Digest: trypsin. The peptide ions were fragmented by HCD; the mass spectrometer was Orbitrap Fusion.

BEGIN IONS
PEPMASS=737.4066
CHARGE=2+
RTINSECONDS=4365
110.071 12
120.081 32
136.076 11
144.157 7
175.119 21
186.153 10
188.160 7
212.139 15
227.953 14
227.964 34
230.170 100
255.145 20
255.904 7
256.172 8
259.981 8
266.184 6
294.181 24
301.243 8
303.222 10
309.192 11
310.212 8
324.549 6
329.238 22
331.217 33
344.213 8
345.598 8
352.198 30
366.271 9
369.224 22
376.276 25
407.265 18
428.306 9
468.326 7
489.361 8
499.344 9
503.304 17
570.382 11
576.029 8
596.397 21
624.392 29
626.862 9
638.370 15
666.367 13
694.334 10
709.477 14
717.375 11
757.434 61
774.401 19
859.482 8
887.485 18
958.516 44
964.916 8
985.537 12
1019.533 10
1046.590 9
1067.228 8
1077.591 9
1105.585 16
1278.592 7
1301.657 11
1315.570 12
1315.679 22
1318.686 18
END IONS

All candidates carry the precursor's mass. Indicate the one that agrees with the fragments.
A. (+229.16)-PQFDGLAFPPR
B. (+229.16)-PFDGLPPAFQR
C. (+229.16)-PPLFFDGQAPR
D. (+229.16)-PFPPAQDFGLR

A ((+229.16)-PQFDGLAFPPR). Matched b and y ions stand at 9 for A, 1 for B, 1 for C and 1 for D.

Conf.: confident
Labelled peaks: F immonium = 120.081, y_1 = 175.119, intact tag = 230.170, y_2-NH3 = 255.145, y_3-NH3 = 352.198, y_3 = 369.224, b_4 = 717.375, y_7 = 757.434, b_5 = 774.401, a_6 = 859.482, b_6 = 887.485, b_7 = 958.516, y_9 = 1019.533, a_8 = 1077.591, b_8 = 1105.585